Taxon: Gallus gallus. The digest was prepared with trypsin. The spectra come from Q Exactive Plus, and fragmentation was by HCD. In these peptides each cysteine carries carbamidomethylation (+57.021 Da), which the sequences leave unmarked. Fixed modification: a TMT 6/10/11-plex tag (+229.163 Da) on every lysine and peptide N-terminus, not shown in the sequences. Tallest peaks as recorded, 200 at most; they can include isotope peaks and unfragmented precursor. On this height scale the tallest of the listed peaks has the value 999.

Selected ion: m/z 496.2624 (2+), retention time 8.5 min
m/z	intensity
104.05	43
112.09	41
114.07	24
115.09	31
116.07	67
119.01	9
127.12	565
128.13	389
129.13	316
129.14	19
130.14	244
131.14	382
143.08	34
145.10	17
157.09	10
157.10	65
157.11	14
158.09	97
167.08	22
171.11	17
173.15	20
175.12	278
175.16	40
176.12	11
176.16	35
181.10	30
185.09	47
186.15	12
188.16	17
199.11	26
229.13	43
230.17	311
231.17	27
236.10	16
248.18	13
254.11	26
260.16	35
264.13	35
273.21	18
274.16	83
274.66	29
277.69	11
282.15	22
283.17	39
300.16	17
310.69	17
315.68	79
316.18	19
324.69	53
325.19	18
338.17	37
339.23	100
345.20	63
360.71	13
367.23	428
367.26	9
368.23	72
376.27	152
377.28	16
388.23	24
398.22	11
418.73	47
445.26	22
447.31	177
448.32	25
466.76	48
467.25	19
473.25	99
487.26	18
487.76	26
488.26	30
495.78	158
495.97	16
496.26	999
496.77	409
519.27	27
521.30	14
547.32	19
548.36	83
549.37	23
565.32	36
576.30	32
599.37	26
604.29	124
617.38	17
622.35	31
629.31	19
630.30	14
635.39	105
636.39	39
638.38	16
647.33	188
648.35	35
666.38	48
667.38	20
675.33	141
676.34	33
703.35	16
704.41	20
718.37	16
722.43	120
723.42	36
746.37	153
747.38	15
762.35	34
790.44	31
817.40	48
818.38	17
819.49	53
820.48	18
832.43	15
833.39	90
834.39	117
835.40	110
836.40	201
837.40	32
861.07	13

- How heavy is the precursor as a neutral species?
  Applying (m/z − 1.00728) × 2 yields 990.510 Da.

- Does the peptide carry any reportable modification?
  No modification to report.

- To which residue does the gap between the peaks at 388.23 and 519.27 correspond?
  Between the peaks lies a gap of 131.04, matching methionine (M), for which the residue mass is 131.04.

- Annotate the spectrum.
  y1 +R (175.12), y4 +AAA (388.23), y5 +M (519.27), y6 +Q (647.33), b1 +D (345.20), b2 +Q (473.25), b3 +M (604.29), b4 +A (675.33), b5 +A (746.37), b6 +A (817.40), y1-H2O (157.11), y1-NH3 (158.09), y2-NH3 (229.13), y3-NH3 (300.16), y6-NH3 (630.30), a2 (445.26), a3 (576.30), a5 (718.37), parent-H2O++ (487.26), parent++ (496.26), immonium M (104.05), immonium R-NH3 (112.09), cleaved tag (230.17), reporter ion (127.12), reporter ion (128.13), reporter ion (129.13), reporter ion (129.14), reporter ion (130.14), reporter ion (131.14), y1 isotope (176.12), cleaved tag isotope (231.17), parent++ isotope (496.77), b4 isotope (676.34), b5 isotope (747.38)

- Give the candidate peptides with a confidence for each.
  DQMAAAR (0.99)